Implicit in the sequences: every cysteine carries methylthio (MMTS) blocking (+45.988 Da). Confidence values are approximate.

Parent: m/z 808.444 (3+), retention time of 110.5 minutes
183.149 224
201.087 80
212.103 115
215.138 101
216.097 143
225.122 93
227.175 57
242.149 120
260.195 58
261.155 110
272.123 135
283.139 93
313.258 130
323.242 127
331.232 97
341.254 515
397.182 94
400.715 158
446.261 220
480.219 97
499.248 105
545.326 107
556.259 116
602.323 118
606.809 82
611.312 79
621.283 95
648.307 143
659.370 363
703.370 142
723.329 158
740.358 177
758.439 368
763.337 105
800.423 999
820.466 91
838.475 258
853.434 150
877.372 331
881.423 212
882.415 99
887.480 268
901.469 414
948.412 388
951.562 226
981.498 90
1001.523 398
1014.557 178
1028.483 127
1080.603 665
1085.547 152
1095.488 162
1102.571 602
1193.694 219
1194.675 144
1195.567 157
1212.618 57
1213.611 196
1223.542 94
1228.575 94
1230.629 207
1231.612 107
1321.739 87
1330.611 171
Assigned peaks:
y2 260.195
y3 331.232
y4 446.261
y5 545.326
y6 659.370
y7 758.439
y8 887.480
y9 1001.523
y10 1102.571
y11 1230.629
b3 341.254
b8 838.475
b9 951.562
b10 1080.603
b11 1193.694
b12 1321.739
y10-NH3 1085.547
y11-H2O 1212.618
y11-NH3 1213.611
y11-H2O 2+ 606.809
b3-H2O 323.242
b8-H2O 820.466
a3 313.258
int PN 212.103
int TL 215.138
int NT 216.097
int LQ 242.149
int PNA 283.139
int PNAN 397.182
int PNANTL 611.312
ID: KIVPNANTLELQTNEVNVDAIK, 99%
Chemical formula: C105H179N29O36
Matched intensity: 51%
Backbone bonds with an ion: 14 of 21
Taxon: Saccharomyces cerevisiae
Measured neutral mass: 2422.310 Da

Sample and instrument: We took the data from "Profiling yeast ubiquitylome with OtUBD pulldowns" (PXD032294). Sample source (organism): Saccharomyces cerevisiae. Conditions of this sample: material: whole cell lysate, affinity pulldown eluate; medium: YPD; time: mid-exponential phase. Protease used: trypsin. What were the spectra measured on? Q Exactive.